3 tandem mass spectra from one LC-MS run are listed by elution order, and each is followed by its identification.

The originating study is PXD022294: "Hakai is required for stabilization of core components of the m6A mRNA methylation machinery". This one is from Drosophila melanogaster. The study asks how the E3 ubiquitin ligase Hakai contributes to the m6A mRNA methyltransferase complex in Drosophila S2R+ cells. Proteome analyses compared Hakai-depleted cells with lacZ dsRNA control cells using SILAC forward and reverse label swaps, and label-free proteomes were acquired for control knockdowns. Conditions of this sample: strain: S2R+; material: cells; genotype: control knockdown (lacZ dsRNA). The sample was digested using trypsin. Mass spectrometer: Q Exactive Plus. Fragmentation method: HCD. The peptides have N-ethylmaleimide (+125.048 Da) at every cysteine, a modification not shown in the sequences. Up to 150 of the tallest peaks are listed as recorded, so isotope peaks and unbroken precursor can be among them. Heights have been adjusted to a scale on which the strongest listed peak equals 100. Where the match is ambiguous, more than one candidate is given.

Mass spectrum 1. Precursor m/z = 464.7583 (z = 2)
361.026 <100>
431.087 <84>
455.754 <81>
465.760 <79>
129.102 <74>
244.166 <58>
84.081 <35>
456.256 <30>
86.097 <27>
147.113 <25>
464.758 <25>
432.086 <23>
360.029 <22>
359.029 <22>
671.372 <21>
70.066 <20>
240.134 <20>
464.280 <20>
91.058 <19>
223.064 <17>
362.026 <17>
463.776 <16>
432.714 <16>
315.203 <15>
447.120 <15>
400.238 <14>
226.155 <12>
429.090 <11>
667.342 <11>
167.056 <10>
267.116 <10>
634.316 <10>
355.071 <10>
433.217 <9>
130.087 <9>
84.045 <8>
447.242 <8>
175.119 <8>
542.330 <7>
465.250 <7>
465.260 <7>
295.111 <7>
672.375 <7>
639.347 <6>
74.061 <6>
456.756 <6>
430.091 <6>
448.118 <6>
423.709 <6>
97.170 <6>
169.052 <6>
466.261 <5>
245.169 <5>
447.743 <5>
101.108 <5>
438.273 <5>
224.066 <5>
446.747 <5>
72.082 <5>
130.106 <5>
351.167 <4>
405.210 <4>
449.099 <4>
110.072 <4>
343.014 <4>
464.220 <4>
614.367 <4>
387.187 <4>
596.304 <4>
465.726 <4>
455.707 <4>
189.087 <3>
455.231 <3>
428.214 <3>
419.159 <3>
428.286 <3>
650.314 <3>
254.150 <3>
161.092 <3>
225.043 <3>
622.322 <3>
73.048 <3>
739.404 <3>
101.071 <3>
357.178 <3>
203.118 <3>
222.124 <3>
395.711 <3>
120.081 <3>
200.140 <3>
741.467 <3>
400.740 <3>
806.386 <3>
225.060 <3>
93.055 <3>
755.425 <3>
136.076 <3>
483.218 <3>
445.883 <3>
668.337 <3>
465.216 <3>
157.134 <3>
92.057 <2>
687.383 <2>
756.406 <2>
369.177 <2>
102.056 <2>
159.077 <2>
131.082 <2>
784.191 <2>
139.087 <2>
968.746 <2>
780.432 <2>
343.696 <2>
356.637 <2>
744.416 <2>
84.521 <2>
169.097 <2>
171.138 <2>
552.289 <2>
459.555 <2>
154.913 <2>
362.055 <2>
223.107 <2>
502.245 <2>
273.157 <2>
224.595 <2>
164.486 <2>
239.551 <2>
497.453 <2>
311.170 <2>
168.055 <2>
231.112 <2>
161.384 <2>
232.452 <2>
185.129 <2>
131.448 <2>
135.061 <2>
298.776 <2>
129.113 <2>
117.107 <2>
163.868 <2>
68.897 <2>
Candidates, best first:
  EKENLAPK: 99%
Fragment annotation:
  70.066 immonium P
  84.045 immonium E-18
  84.081 immonium K-17
  86.097 immonium L/I
  101.108 immonium K
  102.056 a(1)
  129.102 y(1)-18
  130.087 y(1)-17
  130.106 y(1)-18 13C
  147.113 y(1)
  226.155 y(2)-18
  240.134 b(2)-18
  244.166 y(2)
  245.169 y(2) 13C
  315.203 y(3)
  357.178 internal-ENL
  369.177 b(3)-18
  387.187 b(3)
  400.238 y(7)(2+)
  400.740 y(7)(2+) 13C
  428.214 internal-ENLA
  428.286 y(4)
  455.754 prec-18(2+)
  456.256 prec-18(2+) 13C
  456.756 prec-18(2+) 13C2
  464.758 prec(2+)
  465.260 prec(2+) 13C
  483.218 b(4)-18
  542.330 y(5)
  596.304 b(5)-18
  667.342 b(6)-18
  671.372 y(6)
  672.375 y(6) 13C

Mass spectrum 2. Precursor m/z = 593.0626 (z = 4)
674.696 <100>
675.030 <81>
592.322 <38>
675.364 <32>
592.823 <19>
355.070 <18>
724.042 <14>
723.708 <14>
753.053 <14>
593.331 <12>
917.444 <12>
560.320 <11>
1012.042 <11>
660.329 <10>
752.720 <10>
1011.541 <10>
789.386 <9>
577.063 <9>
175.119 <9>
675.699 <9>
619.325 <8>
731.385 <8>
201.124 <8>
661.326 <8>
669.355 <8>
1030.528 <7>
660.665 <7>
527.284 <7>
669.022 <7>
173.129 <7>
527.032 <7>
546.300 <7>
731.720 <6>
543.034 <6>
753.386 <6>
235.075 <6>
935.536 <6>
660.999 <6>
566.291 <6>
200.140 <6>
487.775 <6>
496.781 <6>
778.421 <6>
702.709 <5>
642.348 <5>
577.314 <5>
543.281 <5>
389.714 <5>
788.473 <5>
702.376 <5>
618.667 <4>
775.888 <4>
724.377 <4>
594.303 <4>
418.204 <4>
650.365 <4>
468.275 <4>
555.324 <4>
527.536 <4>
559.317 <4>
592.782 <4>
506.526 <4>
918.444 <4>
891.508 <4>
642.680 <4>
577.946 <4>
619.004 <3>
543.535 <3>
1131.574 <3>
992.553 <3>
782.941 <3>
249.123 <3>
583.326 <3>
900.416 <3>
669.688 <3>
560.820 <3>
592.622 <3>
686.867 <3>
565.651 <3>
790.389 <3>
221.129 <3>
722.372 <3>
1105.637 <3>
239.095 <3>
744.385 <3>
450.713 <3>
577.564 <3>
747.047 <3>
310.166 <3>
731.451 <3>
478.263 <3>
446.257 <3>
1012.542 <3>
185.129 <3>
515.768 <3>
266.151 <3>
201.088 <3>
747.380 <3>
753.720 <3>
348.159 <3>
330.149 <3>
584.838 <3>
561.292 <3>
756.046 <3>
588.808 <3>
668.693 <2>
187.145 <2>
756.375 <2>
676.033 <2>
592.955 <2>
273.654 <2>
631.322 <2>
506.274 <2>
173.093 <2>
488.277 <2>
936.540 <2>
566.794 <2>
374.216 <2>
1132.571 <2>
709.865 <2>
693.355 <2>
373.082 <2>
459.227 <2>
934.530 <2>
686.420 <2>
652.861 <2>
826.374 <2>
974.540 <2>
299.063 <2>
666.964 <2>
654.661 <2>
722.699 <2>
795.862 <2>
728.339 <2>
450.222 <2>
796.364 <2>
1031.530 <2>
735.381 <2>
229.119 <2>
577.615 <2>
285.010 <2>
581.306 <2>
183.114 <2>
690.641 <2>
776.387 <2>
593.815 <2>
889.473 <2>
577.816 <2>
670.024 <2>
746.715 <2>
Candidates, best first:
  LSM[Oxidation]PALRPDQITLQQDKNER: 99%
Fragment annotation:
  173.129 a(2)
  175.119 y(1)
  183.114 b(2)-18
  185.129 internal-AL
  201.124 b(2)
  235.075 internal-SM[Oxidation]
  273.654 y(4)(2+)
  330.149 b(3)-18
  348.159 b(3)
  418.204 y(3)
  450.222 y(7)-18(2+)
  450.713 y(7)-17(2+)
  459.227 y(7)(2+)
  506.274 y(17)(4+)
  506.526 y(17)(4+) 13C
  515.768 y(8)(2+)
  543.034 y(18)(4+)
  543.281 y(18)(4+) 13C
  543.535 y(18)(4+) 13C2
  546.300 y(4)
  566.291 y(9)(2+)
  566.794 y(9)(2+) 13C
  577.063 prec-64(4+)
  577.314 prec-64(4+) 13C
  577.564 prec-64(4+) 13C2
  577.816 prec-64(4+) 13C3
  588.808 prec-17(4+)
  618.667 y(15)(3+)
  619.004 y(15)(3+) 13C
  642.348 y(16)(3+)
  642.680 y(16)(3+) 13C
  650.365 internal-PALRPD
  674.696 y(17)(3+)
  675.030 y(17)(3+) 13C
  675.364 y(17)(3+) 13C2
  675.699 y(17)(3+) 13C3
  686.867 y(11)(2+)
  723.708 y(18)(3+)
  724.042 y(18)(3+) 13C
  724.377 y(18)(3+) 13C2
  752.720 y(19)(3+)
  753.053 y(19)(3+) 13C
  753.386 y(19)(3+) 13C2
  753.720 y(19)(3+) 13C3
  789.386 y(6)
  790.389 y(6) 13C
  900.416 y(7)-17
  917.444 y(7)
  918.444 y(7) 13C
  1011.541 y(17)(2+)
  1012.042 y(17)(2+) 13C
  1012.542 y(17)(2+) 13C2
  1030.528 y(8)
  1031.530 y(8) 13C
  1131.574 y(9)
  1132.571 y(9) 13C

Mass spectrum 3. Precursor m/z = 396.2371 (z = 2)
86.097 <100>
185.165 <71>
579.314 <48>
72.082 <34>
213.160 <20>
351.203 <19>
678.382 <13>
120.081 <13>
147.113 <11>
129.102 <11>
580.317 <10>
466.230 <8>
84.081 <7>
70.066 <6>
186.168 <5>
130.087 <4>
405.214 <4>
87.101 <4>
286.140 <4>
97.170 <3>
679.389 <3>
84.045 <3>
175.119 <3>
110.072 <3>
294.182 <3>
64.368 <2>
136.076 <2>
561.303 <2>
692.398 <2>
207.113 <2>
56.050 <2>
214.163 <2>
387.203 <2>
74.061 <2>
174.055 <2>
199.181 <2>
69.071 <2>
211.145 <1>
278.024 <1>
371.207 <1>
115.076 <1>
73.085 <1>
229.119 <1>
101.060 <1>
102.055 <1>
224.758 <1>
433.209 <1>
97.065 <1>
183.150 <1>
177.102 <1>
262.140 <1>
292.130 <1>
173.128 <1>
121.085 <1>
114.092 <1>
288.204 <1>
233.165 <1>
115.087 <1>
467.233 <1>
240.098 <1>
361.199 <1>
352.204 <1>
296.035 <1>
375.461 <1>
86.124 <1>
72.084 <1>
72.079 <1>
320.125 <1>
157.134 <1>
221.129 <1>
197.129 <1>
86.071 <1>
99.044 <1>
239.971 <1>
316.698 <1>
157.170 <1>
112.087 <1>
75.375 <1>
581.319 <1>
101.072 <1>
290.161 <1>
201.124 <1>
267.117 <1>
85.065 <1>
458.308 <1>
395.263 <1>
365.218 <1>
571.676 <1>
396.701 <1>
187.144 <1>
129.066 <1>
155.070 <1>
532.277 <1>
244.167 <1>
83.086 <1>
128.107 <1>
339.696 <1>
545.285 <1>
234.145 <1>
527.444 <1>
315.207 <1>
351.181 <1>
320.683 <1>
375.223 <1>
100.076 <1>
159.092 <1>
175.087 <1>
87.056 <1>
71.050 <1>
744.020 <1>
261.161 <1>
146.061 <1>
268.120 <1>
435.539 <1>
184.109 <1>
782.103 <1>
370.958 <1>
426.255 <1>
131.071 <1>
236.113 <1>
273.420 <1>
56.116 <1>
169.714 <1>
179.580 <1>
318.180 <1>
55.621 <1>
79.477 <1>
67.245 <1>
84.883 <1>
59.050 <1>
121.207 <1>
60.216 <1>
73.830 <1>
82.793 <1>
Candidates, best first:
  LVLDGFK: 99%
Fragment annotation:
  72.082 immonium V
  73.085 immonium V 13C
  84.081 immonium K-17
  86.097 immonium L/I
  87.101 immonium L/I 13C
  120.081 immonium F
  121.085 immonium F 13C
  129.102 y(1)-18
  130.087 y(1)-17
  147.113 y(1)
  185.165 a(2)
  186.168 a(2) 13C
  201.124 internal-LD-28
  213.160 b(2)
  214.163 b(2) 13C
  229.119 internal-LD
  286.140 internal-LDG
  290.161 y(5)(2+)
  294.182 y(2)
  320.125 internal-DGF
  339.696 y(6)(2+)
  351.203 y(3)
  352.204 y(3) 13C
  433.209 internal-LDGF
  466.230 y(4)
  467.233 y(4) 13C
  561.303 y(5)-18
  579.314 y(5)
  580.317 y(5) 13C
  581.319 y(5) 13C2
  678.382 y(6)
  679.389 y(6) 13C